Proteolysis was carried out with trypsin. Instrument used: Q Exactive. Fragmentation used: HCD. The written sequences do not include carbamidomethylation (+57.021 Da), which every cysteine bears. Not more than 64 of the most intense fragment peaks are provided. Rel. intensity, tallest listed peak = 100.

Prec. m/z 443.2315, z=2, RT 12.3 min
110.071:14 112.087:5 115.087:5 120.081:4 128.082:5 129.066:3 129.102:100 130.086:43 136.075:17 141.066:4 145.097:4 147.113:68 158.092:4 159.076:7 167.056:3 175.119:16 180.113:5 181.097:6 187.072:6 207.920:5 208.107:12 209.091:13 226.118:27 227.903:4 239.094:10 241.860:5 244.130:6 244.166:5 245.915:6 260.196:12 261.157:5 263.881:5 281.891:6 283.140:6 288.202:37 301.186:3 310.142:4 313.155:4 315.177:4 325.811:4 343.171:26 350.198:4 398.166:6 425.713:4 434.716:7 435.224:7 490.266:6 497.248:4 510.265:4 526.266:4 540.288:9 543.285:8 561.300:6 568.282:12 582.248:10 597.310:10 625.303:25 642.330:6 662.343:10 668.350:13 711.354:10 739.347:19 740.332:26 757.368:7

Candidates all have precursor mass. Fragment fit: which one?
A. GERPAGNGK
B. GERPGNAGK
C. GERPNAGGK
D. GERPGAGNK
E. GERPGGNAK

Answer: D

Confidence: 0.99
Fragment ions: imm R-17 (112.087), y1-18 (129.102), y1-17 (130.086), y1 (147.113), a2 (159.076), b2 (187.072), int. PGA (226.118), y2-17 (244.130), y2 (261.157), int. PGAG (283.140), b7^2 (313.155), a3 (315.177), b3 (343.171), y7^2 (350.198), precursor-17^2 (434.716), b5 (497.248), y6-17 (526.266), a6 (540.288), y6 (543.285), b6 (568.282), a7 (597.310), b7 (625.303), a8 (711.354), b8 (739.347)